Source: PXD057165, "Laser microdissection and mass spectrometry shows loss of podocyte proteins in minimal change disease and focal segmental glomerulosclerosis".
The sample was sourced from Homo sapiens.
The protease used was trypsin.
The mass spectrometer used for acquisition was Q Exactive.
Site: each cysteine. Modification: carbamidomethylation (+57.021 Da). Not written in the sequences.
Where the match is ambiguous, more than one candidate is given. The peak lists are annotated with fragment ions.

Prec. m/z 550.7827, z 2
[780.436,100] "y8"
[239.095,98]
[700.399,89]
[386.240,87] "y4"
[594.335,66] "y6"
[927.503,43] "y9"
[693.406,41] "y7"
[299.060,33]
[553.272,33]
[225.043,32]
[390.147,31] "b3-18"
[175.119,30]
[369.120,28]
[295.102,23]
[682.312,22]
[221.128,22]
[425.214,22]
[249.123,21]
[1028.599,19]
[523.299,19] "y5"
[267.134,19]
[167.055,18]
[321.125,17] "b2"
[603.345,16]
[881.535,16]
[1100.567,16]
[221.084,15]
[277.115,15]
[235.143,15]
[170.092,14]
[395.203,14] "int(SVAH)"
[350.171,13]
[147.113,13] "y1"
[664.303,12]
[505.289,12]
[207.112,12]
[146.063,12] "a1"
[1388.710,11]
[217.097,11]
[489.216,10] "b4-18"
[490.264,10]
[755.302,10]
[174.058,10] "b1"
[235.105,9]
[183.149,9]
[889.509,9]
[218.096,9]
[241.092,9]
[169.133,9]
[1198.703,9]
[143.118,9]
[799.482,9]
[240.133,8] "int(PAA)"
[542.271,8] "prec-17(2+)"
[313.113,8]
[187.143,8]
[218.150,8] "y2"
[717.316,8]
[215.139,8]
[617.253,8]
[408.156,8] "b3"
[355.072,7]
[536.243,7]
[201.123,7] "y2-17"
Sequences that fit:
  [+26.0157]-M[+15.9949]FSVAHPAAK | 0.90
Calculated mass: 1099.5485 Da
Backbone bonds with an ion: 8 of 9
Precursor neutral mass: 1099.551 Da
Order not shown by the fragments: P7-A8